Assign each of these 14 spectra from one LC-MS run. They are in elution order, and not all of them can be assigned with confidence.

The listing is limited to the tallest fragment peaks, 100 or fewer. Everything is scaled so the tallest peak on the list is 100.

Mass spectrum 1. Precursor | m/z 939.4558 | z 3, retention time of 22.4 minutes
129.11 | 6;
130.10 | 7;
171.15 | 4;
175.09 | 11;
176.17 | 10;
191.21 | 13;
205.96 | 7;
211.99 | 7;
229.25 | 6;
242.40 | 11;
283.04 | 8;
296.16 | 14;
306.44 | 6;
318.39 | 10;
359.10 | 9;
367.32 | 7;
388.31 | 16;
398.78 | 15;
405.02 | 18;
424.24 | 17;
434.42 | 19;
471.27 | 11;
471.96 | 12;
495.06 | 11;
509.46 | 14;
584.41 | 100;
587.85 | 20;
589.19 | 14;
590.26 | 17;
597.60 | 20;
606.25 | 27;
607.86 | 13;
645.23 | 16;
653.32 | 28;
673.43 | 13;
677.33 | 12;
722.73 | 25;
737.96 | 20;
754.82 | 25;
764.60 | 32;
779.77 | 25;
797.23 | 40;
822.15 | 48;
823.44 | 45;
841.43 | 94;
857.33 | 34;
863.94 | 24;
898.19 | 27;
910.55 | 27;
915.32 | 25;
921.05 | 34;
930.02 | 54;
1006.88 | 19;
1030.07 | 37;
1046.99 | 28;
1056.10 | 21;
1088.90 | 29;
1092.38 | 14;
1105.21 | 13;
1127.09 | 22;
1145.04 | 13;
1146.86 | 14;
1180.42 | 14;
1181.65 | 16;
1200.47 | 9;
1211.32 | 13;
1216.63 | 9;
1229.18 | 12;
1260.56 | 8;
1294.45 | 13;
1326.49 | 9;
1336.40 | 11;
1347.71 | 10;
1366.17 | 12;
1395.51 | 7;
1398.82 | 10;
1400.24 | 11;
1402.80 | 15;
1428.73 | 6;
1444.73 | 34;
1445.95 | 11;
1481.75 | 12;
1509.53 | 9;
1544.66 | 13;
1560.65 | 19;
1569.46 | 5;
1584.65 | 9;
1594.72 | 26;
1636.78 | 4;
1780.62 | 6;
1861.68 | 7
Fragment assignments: nothing assigned
Peptide matches: no reliable match

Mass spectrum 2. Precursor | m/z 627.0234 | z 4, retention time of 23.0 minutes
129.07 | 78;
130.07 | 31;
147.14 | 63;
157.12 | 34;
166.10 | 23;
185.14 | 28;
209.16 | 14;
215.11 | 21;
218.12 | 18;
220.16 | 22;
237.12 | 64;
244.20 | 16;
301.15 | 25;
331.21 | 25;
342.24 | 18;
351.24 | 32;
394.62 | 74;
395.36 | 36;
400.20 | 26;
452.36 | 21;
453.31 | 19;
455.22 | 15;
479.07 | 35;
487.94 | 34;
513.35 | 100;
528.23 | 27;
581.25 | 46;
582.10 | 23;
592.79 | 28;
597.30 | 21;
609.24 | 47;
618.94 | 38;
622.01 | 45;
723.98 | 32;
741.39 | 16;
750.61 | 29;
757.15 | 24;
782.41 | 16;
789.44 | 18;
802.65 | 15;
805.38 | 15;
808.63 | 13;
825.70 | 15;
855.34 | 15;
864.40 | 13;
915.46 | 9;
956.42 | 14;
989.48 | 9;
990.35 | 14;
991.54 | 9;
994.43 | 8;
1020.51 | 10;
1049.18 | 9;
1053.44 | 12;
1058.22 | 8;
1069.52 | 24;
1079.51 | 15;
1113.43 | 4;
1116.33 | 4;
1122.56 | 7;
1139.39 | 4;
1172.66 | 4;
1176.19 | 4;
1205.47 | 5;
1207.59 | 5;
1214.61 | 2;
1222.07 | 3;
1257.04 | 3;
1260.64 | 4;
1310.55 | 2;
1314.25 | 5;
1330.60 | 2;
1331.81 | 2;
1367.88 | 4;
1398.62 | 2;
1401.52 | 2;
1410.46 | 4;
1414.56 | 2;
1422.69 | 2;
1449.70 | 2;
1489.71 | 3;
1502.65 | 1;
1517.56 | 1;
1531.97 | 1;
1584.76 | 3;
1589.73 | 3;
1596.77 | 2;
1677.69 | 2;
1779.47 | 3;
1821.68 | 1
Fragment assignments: nothing assigned
Peptide matches: unidentified

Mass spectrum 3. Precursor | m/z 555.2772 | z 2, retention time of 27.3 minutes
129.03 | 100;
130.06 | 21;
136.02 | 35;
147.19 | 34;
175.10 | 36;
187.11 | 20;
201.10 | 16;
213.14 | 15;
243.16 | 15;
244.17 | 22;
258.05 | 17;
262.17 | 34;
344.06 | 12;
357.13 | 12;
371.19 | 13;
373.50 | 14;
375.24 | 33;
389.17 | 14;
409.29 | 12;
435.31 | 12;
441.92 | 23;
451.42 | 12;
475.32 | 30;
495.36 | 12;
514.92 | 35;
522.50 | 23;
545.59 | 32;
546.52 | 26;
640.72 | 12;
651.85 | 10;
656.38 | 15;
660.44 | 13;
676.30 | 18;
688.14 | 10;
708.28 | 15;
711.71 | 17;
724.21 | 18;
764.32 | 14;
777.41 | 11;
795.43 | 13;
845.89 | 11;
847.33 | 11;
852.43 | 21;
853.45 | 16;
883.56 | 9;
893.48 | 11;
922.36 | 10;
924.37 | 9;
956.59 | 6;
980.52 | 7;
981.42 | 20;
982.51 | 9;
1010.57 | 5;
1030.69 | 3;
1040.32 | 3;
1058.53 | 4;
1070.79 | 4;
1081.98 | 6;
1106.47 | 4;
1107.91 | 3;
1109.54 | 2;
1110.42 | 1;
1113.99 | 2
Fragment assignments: y1 147.19 | y2 262.17 | y3 375.24 | y6 708.28 | y7 795.43 | y8 852.43 | y9 981.42 | b2 129.03 | b3 258.05 | y2-H2O 244.17 | y7-H2O 777.41 | y9 M+1 982.51
Peptide matches:
#1 GAEGSSFVIDK	confident
Backbone bonds with an ion: 7 of 10; Stretches of unproven order: G1-A2, S6-V8

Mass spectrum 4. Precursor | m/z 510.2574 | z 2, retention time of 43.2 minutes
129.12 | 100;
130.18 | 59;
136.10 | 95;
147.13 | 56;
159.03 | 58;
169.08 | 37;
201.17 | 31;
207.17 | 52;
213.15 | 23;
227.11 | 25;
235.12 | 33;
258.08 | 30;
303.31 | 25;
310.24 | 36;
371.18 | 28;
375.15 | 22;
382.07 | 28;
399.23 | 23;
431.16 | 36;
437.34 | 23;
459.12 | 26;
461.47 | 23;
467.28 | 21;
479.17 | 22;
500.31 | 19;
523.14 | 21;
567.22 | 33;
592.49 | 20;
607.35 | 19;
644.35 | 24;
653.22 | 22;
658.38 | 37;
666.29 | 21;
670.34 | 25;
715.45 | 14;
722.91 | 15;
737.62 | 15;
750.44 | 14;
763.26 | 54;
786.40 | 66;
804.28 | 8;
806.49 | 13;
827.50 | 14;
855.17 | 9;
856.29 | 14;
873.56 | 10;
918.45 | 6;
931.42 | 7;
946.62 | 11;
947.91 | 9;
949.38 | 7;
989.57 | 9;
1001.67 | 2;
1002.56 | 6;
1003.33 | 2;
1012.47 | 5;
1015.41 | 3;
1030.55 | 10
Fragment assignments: nothing assigned
Peptide matches: no peptide assigned

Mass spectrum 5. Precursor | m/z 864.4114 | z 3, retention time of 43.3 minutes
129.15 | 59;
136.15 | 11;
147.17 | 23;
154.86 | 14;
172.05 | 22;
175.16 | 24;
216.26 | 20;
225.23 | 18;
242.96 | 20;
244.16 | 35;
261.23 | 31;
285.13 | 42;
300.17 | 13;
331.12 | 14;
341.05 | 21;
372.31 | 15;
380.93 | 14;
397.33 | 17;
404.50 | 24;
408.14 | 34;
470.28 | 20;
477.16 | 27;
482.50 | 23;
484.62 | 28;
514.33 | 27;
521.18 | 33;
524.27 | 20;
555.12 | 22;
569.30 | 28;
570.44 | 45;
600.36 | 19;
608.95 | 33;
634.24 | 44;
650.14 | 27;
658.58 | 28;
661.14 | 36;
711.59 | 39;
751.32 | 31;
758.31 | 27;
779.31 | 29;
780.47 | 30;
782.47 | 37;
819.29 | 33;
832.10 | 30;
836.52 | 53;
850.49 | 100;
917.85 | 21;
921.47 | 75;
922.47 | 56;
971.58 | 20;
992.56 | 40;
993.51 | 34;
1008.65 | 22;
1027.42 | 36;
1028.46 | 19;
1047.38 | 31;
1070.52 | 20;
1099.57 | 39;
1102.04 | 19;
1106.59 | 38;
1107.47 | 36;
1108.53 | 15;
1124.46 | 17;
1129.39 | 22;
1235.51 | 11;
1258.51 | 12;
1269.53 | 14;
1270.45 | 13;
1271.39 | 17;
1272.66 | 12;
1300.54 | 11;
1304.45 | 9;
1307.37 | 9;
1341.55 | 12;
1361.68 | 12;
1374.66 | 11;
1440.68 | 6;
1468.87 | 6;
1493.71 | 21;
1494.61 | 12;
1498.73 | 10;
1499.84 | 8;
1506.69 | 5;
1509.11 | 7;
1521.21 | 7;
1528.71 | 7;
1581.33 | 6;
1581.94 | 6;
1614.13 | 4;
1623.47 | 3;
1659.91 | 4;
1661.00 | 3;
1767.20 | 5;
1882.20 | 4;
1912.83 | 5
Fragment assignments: nothing assigned
Peptide matches: none found

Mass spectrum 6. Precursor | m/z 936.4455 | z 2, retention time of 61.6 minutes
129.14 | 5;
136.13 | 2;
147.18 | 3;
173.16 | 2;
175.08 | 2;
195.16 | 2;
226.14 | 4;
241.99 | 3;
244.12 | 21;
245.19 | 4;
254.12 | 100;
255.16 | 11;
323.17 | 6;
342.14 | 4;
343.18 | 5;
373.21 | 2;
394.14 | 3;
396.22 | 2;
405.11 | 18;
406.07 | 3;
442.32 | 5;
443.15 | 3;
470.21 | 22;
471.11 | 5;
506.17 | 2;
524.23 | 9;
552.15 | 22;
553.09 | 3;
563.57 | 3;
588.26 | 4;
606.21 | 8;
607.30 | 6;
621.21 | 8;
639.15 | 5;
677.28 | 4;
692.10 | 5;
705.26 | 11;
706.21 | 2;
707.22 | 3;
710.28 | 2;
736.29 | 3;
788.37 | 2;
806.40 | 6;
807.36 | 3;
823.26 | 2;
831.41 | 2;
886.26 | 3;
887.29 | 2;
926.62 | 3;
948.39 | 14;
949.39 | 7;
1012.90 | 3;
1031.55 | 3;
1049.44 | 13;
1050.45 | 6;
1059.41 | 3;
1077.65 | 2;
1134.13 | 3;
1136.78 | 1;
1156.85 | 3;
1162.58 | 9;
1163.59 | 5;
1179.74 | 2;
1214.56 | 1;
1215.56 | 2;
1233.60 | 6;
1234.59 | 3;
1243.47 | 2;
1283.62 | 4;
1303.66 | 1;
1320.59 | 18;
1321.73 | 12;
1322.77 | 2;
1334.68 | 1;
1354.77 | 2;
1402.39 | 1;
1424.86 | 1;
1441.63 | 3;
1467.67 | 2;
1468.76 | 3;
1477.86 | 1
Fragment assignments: y1 147.18 | y7 710.28 | y8 823.26 | y12 1233.60 | b4 396.22 | b5 524.23 | b6 639.15 | b9 886.26 | b10 1049.44 | b11 1162.58 | y1-H2O 129.14 | y8-NH3 806.40 | y12-H2O 1215.56 | b5-H2O 506.17 | b6-H2O 621.21 | b10-H2O 1031.55 | imm(Y) 136.13 | y8-NH3 M+1 807.36 | b10 M+1 1050.45 | b11 M+1 1163.59 | y12 M+1 1234.59
Peptide matches:
#1 AVKPKDCGSYLCCATNAK	fairly confident
Backbone bonds with an ion: 7 of 17; Stretches of unproven order: A1-P4, C7-S9, C12-A17

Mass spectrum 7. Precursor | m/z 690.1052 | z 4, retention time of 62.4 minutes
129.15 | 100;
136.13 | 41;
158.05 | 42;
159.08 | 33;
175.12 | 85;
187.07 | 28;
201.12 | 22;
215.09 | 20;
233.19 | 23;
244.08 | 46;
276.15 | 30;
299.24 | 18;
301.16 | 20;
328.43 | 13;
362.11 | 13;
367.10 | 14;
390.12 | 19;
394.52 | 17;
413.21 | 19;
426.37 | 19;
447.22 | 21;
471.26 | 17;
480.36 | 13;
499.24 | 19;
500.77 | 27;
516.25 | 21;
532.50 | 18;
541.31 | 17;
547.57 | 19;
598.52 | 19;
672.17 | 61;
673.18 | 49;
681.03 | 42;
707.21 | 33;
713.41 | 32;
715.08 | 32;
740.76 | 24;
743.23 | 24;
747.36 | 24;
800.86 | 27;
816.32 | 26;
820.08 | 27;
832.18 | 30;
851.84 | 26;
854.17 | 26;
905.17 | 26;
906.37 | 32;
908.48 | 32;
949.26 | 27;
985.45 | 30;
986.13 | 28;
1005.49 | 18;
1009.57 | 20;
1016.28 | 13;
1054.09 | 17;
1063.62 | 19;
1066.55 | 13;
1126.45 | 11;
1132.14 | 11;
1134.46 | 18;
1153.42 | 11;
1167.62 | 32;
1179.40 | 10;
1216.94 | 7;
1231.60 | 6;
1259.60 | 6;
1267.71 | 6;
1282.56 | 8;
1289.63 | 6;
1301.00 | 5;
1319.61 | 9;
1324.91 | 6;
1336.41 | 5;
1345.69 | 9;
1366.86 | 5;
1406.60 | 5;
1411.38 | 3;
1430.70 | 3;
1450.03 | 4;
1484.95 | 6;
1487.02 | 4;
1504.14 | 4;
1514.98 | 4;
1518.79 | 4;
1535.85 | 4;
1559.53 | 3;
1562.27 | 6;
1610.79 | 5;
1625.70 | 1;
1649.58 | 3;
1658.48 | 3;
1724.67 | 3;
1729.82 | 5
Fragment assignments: nothing assigned
Peptide matches: unknown

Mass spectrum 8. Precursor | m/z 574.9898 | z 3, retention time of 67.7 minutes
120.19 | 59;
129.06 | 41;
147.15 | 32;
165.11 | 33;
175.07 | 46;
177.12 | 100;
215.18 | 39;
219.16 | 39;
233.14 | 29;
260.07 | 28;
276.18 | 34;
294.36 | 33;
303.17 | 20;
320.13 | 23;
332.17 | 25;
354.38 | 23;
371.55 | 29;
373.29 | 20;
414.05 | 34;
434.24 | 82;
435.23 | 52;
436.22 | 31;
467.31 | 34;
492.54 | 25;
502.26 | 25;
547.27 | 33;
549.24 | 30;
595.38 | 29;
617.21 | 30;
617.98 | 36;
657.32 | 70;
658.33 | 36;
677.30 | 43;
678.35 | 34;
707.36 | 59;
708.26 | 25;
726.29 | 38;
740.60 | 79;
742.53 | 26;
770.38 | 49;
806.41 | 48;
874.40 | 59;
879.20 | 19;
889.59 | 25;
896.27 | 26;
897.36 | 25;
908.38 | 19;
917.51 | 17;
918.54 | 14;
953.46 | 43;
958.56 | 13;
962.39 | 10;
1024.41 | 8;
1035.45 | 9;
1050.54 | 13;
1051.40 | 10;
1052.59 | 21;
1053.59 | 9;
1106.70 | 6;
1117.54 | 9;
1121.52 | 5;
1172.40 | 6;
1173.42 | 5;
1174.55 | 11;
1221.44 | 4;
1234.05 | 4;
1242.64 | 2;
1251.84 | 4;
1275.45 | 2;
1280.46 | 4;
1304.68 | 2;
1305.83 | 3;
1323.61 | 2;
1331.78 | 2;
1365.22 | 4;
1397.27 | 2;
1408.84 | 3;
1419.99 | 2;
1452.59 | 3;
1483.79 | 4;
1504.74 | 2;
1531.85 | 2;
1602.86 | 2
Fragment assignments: y1 147.15 | y6 707.36 | y6^2 354.38 | y7 806.41 | y8 953.46 | b2 129.06 | b7 657.32 | b8 770.38 | b9 917.51 | y2-H2O 276.18 | imm(F) 120.19 | b7 M+1 658.33 | y6 M+1 708.26
Peptide matches:
#1 AGRLGTTIFVANLDFK	fairly confident
Backbone bonds with an ion: 6 of 15; Stretches of unproven order: A1-G2, R3-T7, A11-F15

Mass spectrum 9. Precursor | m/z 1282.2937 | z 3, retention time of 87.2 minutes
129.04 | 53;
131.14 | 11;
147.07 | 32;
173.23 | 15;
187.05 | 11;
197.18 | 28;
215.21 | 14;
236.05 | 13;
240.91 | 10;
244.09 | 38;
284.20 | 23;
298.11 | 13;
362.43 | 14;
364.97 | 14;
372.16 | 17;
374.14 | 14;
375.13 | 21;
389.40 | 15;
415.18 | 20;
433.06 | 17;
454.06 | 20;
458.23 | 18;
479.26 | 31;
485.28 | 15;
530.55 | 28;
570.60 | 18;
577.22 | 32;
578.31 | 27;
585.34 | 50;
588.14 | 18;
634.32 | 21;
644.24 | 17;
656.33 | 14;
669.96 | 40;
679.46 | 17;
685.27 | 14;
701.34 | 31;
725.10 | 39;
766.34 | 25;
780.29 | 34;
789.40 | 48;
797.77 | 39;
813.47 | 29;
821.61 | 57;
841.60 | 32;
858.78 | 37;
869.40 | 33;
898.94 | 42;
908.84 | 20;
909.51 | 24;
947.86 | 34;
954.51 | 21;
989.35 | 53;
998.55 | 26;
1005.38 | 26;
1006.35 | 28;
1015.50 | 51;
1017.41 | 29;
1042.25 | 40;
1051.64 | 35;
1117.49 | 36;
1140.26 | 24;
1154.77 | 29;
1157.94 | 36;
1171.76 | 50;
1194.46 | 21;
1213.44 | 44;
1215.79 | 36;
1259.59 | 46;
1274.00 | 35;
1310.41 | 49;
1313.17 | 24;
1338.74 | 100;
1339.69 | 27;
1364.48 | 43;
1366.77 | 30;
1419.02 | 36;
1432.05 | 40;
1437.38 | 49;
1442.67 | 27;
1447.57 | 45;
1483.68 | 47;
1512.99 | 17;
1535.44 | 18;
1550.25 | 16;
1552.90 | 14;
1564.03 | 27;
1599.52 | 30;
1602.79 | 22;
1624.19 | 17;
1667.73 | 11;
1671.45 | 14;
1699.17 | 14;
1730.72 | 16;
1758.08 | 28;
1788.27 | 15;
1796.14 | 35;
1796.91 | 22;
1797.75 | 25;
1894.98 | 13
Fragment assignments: y1 147.07 | y3 389.40 | y5 585.34 | y7 821.61 | y10 1154.77 | y12 1338.74 | y12^2 669.96 | y17 1796.14 | y18 1894.98 | y18^2 947.86 | y30^2 1564.03 | b14 1447.57 | y1-H2O 129.04 | y3-NH3 372.16 | b7-H2O 701.34 | b10-H2O 1015.50 | a2 131.14 | b30^2 or y14 1512.99 | y12 M+1 1339.69
Peptide matches:
#1 GTGFNQNNLSGNENFSLGVVPVSSSPSGFEVHPVLEK	fairly confident
Backbone bonds with an ion: 10 of 36; Stretches of unproven order: G1-N7, N8-N14, F15-V19, P21-S25, P26-S27, G28-E30, V31-H32, P33-V34, L35-E36

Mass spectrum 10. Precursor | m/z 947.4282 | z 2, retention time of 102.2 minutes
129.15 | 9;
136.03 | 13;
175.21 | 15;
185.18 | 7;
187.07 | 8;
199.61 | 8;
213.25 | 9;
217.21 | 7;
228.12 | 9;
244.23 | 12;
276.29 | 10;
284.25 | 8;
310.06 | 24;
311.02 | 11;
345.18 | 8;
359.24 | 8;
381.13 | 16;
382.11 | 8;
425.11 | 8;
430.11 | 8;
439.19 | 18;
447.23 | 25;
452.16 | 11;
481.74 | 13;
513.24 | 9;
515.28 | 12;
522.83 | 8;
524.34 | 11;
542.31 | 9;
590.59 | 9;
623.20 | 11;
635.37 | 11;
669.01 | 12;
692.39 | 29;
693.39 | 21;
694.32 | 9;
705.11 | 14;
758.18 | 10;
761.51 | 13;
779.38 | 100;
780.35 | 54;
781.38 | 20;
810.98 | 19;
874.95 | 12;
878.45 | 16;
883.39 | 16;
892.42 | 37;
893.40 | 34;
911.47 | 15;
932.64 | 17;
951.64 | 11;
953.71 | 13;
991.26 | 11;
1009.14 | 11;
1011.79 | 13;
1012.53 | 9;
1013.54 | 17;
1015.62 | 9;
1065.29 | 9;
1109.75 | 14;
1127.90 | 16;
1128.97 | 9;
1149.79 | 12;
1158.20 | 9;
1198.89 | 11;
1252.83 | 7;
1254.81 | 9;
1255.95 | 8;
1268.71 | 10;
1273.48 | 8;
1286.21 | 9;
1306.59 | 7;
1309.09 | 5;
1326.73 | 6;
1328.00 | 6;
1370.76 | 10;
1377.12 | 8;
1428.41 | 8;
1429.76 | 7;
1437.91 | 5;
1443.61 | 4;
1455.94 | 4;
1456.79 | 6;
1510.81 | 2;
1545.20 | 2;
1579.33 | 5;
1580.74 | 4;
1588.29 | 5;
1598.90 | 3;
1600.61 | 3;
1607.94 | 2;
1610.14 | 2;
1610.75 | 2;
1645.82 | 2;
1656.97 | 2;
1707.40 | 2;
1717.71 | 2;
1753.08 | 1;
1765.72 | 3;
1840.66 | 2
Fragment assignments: nothing assigned
Peptide matches: unidentified

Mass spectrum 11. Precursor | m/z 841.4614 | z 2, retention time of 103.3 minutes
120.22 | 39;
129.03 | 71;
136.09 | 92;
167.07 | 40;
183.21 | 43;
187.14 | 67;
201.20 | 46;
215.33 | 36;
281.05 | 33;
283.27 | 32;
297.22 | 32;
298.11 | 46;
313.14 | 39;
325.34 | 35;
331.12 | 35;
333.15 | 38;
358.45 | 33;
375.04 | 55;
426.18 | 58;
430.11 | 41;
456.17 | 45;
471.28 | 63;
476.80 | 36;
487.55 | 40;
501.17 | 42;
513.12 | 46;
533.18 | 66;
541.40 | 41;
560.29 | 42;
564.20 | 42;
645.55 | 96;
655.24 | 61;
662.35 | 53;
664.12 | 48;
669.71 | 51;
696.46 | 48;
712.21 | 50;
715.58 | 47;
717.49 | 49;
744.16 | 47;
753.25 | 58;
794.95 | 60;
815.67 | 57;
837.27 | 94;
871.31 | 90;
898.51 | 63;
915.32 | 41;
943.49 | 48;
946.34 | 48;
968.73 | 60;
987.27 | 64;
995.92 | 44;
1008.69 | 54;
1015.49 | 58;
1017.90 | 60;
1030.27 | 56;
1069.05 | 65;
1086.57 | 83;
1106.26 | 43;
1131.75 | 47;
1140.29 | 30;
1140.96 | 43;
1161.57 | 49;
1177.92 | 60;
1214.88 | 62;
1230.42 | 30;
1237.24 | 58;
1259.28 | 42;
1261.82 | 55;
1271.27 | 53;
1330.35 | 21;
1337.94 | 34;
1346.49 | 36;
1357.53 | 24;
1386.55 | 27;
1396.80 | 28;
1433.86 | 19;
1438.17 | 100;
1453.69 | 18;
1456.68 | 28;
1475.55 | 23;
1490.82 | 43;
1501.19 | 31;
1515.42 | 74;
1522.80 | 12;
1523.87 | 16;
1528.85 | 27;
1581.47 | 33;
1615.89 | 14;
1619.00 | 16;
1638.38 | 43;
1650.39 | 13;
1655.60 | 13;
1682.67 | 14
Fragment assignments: nothing assigned
Peptide matches: unknown

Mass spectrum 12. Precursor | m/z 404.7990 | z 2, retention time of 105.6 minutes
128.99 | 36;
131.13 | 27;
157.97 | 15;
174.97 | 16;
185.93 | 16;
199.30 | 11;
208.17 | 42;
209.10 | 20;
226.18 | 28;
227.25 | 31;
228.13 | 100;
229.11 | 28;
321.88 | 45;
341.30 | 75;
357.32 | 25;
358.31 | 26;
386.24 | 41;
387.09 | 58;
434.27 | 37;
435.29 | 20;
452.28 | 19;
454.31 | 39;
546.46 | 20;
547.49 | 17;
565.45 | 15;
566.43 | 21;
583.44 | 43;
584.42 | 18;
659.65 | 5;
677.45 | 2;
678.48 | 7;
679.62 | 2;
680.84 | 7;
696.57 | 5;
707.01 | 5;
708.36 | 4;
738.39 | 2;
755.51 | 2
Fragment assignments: nothing assigned
Peptide matches: unidentified

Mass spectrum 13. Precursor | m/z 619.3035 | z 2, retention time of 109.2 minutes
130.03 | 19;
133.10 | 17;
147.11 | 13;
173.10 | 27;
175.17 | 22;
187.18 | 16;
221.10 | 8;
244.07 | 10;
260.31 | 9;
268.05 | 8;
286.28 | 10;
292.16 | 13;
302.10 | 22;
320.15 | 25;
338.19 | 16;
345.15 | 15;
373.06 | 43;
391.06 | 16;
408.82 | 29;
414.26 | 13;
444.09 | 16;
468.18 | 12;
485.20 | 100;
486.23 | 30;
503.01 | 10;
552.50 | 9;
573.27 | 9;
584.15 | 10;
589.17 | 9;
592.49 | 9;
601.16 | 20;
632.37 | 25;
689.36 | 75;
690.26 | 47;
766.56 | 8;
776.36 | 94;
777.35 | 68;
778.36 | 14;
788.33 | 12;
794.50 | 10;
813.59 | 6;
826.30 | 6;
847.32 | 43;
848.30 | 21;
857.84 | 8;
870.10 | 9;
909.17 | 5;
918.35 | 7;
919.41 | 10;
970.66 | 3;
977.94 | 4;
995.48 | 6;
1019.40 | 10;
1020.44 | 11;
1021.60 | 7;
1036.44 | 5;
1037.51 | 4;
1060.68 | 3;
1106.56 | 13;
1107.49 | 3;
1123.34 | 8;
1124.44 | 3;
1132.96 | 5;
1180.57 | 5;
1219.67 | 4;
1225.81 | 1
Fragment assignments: nothing assigned
Peptide matches: unknown

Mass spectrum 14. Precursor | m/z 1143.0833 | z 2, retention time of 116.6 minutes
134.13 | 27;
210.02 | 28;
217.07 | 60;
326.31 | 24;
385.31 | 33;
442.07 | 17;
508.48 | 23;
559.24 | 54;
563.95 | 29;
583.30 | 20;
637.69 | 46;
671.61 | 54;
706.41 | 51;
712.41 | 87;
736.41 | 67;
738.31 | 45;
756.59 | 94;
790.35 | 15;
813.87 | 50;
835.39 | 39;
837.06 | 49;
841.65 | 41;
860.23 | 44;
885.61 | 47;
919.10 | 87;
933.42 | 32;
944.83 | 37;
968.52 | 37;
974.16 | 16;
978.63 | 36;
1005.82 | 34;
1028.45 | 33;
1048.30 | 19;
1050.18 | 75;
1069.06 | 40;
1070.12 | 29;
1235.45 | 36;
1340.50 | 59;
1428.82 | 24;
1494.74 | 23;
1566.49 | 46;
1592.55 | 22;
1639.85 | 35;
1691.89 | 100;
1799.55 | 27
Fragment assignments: nothing assigned
Peptide matches: unknown

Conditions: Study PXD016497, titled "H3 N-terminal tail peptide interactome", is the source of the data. The sample comes from Xenopus laevis. The study asks why the histone variant H3.3, and in particular its serine 31, is required for Xenopus gastrulation. Biotinylated H3.3 N-terminal tail peptides (wild type, S31A, phospho-mimic S31D) were used as baits in pull-downs from interphase or mitotic Xenopus egg extracts to identify proteins attracted or repelled by the S31 change. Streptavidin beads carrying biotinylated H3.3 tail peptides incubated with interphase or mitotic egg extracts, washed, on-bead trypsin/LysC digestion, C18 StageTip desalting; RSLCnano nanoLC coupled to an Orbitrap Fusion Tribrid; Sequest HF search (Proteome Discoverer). The peptides come from proteins digested with trypsin. Fragmentation by HCD. MS2 resolution: low (0.5 m/z tolerance).